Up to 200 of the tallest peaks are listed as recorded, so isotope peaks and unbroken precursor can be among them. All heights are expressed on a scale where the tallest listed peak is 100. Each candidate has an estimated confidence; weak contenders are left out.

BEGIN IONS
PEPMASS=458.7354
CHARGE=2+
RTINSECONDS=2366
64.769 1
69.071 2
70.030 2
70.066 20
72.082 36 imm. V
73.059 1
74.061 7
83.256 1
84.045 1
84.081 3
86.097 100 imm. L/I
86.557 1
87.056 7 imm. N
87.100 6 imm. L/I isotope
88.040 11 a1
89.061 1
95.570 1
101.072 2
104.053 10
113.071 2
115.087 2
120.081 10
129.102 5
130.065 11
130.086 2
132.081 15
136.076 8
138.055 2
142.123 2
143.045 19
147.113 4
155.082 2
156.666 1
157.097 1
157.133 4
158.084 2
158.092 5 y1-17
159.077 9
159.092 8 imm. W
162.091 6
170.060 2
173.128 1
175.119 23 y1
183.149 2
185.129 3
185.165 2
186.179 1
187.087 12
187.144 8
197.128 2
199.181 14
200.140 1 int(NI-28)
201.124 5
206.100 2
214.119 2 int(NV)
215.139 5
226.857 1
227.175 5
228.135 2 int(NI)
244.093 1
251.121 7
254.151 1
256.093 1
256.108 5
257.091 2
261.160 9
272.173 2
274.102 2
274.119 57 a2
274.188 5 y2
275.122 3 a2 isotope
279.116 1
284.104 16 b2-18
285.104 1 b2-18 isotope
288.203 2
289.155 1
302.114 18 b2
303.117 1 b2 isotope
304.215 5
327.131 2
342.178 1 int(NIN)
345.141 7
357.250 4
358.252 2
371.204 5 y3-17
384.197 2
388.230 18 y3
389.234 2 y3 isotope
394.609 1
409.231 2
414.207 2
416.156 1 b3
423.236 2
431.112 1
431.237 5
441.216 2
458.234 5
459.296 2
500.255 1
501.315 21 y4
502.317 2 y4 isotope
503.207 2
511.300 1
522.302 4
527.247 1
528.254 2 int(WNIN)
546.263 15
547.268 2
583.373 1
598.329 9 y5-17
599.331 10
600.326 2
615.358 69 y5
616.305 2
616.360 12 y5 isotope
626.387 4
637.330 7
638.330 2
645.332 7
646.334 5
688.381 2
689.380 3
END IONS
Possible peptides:
* DWNINVR 99%
Molecular formula: C40H61N13O12; Theoretical neutral mass: 915.4563 Da; Mass error: -0.0 ppm; Matched intensity: 54%; Cleavages seen: 5 of 6; Protein's organism: Synechocystis sp.

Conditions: Sample source (organism): Synechocystis sp. PCC 6803 substr. GT-I. enzyme=trypsin. Precursors were fragmented using HCD; instrument: Q Exactive HF.